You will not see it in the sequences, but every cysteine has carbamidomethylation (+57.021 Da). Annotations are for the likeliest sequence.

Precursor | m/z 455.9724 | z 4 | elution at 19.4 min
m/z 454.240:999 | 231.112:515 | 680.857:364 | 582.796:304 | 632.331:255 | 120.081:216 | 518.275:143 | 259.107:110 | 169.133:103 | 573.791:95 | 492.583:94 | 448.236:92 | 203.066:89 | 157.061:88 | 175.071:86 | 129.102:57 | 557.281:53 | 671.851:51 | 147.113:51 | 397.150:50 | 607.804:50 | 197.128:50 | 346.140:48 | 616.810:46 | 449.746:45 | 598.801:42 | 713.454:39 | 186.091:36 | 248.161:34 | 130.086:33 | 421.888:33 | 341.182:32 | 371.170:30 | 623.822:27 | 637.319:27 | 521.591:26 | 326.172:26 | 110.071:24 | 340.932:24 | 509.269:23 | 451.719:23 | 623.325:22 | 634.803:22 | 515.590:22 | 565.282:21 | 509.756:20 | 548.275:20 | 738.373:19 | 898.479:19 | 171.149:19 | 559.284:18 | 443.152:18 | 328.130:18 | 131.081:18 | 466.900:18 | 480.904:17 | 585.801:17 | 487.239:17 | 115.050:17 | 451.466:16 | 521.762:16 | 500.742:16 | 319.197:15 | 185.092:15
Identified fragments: 147.113 -> y1 | 248.161 -> y2 | 319.197 -> y3 | 898.479 -> y8 | 449.746 -> y8^2+ | 518.275 -> y9^2+ | 582.796 -> y10^2+ | 632.331 -> y11^2+ | 421.888 -> y11^3+ | 680.857 -> y12^2+ | 454.240 -> y12^3+ | 738.373 -> y13^2+ | 492.583 -> y13^3+ | 521.591 -> y14^3+ | 259.107 -> b2 | 346.140 -> b3 | 129.102 -> y1-18 | 130.086 -> y1-17 | 509.269 -> y9-18^2+ | 573.791 -> y10-18^2+ | 623.325 -> y11-18^2+ | 623.822 -> y11-17^2+ | 671.851 -> y12-18^2+ | 328.130 -> b3-18 | 443.152 -> b4-18 | 231.112 -> a2 | 451.466 -> precursor-18^4+ | 451.719 -> precursor-17^4+ | 169.133 -> internal PV-28 | 175.071 -> internal SD-28 | 186.091 -> internal GQ | 197.128 -> internal PV | 203.066 -> internal SD | 326.172 -> internal PVE | 110.071 -> Imm-H | 120.081 -> Imm-F
Best candidate: [Gln->pyro-Glu]-QFSDPVEHGQRHTATK [almost certain, 99%]
PTMs: cyclisation to pyroglutamate on the N-terminus
Molecular formula: C78H117N25O26
Calculated mass: 1819.8602 Da
Share of listed intensity explained: 83%
Measured neutral mass: 1819.860 Da

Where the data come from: Synthetic tryptic peptides representing human proteins were made in pools of about 1,000 peptides and measured by LC-MS/MS. Runs differ by peptide pool and by fragmentation method (HCD, CID, ETD, EThCD), to build a spectral library for deep-learning spectrum prediction. The instrument was Orbitrap Fusion ETD, and the fragmentation method was HCD. Source: synthetic peptides.